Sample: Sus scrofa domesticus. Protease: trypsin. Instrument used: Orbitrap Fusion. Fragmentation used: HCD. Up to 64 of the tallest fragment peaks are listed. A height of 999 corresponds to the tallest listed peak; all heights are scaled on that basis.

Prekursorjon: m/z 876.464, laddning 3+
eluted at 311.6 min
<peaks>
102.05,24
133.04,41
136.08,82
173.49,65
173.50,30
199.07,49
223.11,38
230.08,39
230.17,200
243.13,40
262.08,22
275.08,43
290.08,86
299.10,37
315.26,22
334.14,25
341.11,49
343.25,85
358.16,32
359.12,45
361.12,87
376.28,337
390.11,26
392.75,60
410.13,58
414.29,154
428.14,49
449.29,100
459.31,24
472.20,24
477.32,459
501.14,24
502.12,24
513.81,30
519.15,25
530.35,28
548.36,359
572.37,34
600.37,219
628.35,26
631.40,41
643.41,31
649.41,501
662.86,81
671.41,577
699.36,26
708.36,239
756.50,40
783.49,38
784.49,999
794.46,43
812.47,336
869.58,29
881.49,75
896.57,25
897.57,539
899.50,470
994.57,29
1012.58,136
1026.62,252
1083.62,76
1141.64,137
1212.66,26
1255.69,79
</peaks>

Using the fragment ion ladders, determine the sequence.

Precursor m/z 876.464 at 3+ works out to 2626.370 Da neutral mass.

Take water plus a proton (19.018) as the start and read the y series from the C-terminus:
y1 376.28: +357.26 = K(+229.16)
y2 477.32: +101.04 = T
y3 548.36: +71.04 = A
y4 649.41: +101.05 = T
y5 812.47: +163.06 = Y
y6 899.50: +87.03 = S
y7 1012.58: +113.08 = L/I
y8 1083.62: +71.04 = A
y9 1212.66: +129.04 = E
MH+ exceeds the last y ion by 1414.72, corresponding to an unread stretch

Reading from the N-terminal end, the b series starts at a proton (1.007):
b1 343.25: +342.24 = L/I with the terminal +229.16
b2 414.29: +71.04 = A
b3 600.37: +186.08 = W
b4 671.41: +71.04 = A
b5 784.49: +113.08 = L/I
b6 897.57: +113.08 = L/I
b7 1026.62: +129.05 = E
b8 1141.64: +115.02 = D
b9 1255.69: +114.05 = N

b 1255.69 plus y 1212.66 differs from the neutral mass plus two protons by 160.03 = C(+57.02)

The peptide in the match is [+229.1629]-LAWALIEDNC[+57.0215]EALSYTATK[+229.1629], at 2626.372 Da by calculation. The masses do not tell L from I, so that choice is not read from the ladders.

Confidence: confident, 99%
Assigned peaks:
mz,ion
102.05,immonium E
133.04,immonium C(cam)
136.08,immonium Y
230.08,internal DN
230.17,whole tag
243.13,internal IE
262.08,internal C[+57.0215]E-CO
275.08,internal NC[+57.0215]
290.08,internal C[+57.0215]E
315.26,a1
341.11,internal EDN-H2O
343.25,b1
358.16,internal IED
359.12,internal EDN
361.12,internal C[+57.0215]EA
376.28,y1
390.11,internal DNC[+57.0215]
414.29,b2
459.31,y2-H2O
472.20,internal IEDN
477.32,y2
519.15,internal EDNC[+57.0215]
530.35,y3-H2O
548.36,y3
572.37,a3
600.37,b3
631.40,y4-H2O
643.41,a4
649.41,y4
671.41,b4
756.50,a5
784.49,b5
794.46,y5-H2O
812.47,y5
869.58,a6
881.49,y6-H2O
897.57,b6
899.50,y6
994.57,y7-H2O
1012.58,y7
1026.62,b7
1083.62,y8
1141.64,b8
1212.66,y9
1255.69,b9